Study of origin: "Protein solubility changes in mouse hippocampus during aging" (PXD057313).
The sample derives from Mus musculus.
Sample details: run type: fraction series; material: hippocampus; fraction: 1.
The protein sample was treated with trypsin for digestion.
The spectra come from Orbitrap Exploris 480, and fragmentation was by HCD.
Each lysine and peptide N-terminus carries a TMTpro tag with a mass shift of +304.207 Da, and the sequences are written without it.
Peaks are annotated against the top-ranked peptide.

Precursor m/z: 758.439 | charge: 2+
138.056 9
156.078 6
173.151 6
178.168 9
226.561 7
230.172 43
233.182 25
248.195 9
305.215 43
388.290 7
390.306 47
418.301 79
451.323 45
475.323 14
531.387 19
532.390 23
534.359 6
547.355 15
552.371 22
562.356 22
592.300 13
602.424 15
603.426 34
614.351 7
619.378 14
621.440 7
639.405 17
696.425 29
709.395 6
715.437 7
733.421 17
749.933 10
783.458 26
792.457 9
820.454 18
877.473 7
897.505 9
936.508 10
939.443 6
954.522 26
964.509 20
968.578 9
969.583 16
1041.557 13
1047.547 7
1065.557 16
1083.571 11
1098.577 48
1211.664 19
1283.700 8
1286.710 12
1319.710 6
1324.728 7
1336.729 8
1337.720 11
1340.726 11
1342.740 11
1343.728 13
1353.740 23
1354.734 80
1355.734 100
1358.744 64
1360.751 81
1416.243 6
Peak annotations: 451.323 y1 +K | 552.371 y2 +T | 639.405 y3 +S | 696.425 y4 +G | 783.458 y5 +S | 897.505 y6 +N | 954.522 y7 +G | 1041.557 y8 +S | 1098.577 y9 +G | 418.301 b1 +L | 475.323 b2 +G | 562.356 b3 +S | 619.378 b4 +G | 733.421 b5 +N | 820.454 b6 +S | 877.473 b7 +G | 964.509 b8 +S | 1065.557 b9 +T | 936.508 y7-H2O | 1047.547 b9-H2O | 390.306 a1 | 534.359 a3 | 792.457 a6 | 749.933 parent-NH3 2+ | 305.215 intact tag
Candidate: LGSGNSGSTK (0.99)
Elemental formula: C51[13C]14H112N14[15N]4O22; Calculated monoisotopic mass: 1514.8550 Da; Share of listed intensity explained: 43%; Bond coverage: 9 of 9; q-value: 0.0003; Protein match: Microtubule-associated tumor suppressor candidate 2 homolog (Mtus2, Q3UHD3); Species: Mus musculus